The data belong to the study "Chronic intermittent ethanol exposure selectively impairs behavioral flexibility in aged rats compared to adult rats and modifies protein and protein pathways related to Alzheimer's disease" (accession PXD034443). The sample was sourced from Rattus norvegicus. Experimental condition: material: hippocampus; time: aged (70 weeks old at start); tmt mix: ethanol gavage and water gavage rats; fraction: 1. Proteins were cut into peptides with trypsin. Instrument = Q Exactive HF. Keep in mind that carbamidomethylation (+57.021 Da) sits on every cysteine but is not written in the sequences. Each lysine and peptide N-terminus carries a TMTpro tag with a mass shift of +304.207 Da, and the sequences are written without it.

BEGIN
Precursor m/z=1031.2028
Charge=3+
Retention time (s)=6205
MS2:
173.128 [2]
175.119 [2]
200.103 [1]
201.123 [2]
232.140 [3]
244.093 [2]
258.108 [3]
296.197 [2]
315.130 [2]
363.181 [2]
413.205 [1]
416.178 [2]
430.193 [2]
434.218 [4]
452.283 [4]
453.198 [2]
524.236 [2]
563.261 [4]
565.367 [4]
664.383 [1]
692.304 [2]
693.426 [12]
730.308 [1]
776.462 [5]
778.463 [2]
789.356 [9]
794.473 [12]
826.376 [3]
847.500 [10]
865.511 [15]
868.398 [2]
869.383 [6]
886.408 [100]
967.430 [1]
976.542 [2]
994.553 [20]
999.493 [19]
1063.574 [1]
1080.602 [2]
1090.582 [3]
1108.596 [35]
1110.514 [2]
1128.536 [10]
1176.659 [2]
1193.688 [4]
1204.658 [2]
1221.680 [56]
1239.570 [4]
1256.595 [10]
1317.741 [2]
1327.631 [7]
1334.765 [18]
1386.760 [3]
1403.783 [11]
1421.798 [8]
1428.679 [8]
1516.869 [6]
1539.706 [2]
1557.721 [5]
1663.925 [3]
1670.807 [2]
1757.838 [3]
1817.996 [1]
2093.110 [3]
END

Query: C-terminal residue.
Arginine, i.e. R.

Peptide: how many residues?
Number of residues: 25.

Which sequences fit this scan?
FLQTAENILSLETAQELPPEEAMGR
Match confidence: 0.99

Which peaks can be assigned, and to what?
internal LS-CO = 173.128, y1 = 175.119, internal AQ = 200.103, internal LS = 201.123, y2 = 232.140, internal EN = 244.093, internal QE = 258.108, internal AEN = 315.130, y3 = 363.181, internal TAEN = 416.178, internal QTAE = 430.193, y4 = 434.218, b1 = 452.283, internal PPEE = 453.198, internal PPEEA = 524.236, y5 = 563.261, b2 = 565.367, y6 = 692.304, b3 = 693.426, b4-H2O = 776.462, y7 = 789.356, b4 = 794.473, b5-H2O = 847.500, b5 = 865.511, y8-H2O = 868.398, y8-NH3 = 869.383, y8 = 886.408, b6-H2O = 976.542, b6 = 994.553, y9 = 999.493, a7 = 1080.602, b7-H2O = 1090.582, b7 = 1108.596, y10 = 1128.536, a8 = 1193.688, b8-NH3 = 1204.658, b8 = 1221.680, y11-NH3 = 1239.570, y11 = 1256.595, b9-NH3 = 1317.741, y12 = 1327.631, b9 = 1334.765, b10-H2O = 1403.783, b10 = 1421.798, y13 = 1428.679, b11-H2O = 1516.869, y14-H2O = 1539.706, y14 = 1557.721, b12 = 1663.925, y15 = 1670.807, y16 = 1757.838, b14-H2O = 1817.996, b16 = 2093.110

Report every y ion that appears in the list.
y1, y2, y3, y4, y5, y6, y7, y8, y9, y10, y11, y12, y13, y14, y15 and y16.